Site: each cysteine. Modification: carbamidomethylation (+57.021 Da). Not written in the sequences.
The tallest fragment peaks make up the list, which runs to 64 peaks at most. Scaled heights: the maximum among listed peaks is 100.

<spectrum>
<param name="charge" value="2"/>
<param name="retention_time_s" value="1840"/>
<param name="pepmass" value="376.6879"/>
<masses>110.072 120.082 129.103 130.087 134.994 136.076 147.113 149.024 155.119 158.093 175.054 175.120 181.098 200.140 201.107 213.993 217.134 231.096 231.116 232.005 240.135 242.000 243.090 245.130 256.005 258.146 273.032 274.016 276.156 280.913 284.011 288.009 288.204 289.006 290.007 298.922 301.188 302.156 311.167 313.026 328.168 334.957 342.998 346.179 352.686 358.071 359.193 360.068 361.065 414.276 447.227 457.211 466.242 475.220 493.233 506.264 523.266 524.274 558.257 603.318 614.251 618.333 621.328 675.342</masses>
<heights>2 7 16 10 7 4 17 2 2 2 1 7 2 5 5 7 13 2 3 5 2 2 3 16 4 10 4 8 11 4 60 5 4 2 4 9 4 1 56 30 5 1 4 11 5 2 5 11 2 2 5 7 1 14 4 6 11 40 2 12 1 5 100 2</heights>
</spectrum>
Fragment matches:
imm F: 120.082
y1-H2O: 129.103
y1-NH3: 130.087
y1: 147.113
a2: 201.107
internal PF-CO: 217.134
internal PF: 245.130
y2-H2O: 258.146
y2: 276.156
y5^2: 311.167
internal PFT-H2O: 328.168
internal PFT: 346.179
y3-H2O: 359.193
internal PFTE: 475.220
y4-H2O: 506.264
y4: 524.274
y5-H2O: 603.318
y5: 621.328
Call: MPFTEK
ID confidence: 95%
PTMs: none
Formula: C34H53N7O10S
Calculated mass: 751.3575 Da
Protein match: X-ray repair cross-complementing protein 6 (XRCC6, P12956)
Protein's organism: Homo sapiens
Precursor neutral mass: 751.361 Da

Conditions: In terms of species, the sample is from Homo sapiens. The proteins had been digested by trypsin. For these spectra the fragmentation method was HCD.